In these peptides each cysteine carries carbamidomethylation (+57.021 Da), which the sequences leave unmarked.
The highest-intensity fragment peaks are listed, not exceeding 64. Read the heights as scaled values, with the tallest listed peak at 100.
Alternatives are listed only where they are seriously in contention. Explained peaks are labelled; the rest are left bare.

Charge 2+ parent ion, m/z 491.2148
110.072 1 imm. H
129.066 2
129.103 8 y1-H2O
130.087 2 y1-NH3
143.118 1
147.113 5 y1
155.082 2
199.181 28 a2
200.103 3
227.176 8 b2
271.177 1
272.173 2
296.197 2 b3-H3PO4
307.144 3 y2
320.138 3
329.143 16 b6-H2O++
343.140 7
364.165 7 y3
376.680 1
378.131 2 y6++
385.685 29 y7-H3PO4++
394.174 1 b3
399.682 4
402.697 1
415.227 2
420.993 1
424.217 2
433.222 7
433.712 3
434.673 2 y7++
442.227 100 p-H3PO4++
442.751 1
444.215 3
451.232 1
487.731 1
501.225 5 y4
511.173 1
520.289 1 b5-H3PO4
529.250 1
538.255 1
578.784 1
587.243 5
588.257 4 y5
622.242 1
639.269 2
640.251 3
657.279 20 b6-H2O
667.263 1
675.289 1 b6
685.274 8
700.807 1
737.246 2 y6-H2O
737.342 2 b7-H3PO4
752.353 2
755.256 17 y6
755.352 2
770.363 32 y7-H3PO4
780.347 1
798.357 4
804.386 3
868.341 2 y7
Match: IIS(+79.97)SHGCK, secure
Formula: C37H65N12O15PS
Precursor error: -0.0 ppm
Explained intensity: 77%
Backbone bonds with an ion: 7 of 7
Protein: Sodium/potassium-transporting ATPase subunit alpha-2 (ATP1A2, P50993)
Protein positions: 203-210
Species: Homo sapiens
Precursor neutral mass: 980.415 Da

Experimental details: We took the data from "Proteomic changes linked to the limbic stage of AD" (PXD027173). Sample from Homo sapiens. Sample conditions: material: brain tissue, entorhinal cortex; clinical group: Alzheimer's disease (Braak stage III-IV); extract: Fe(III)-IMAC phosphopeptide enrichment. The proteins had been digested by trypsin. Fragment spectra were generated by HCD and measured on Q Exactive HF.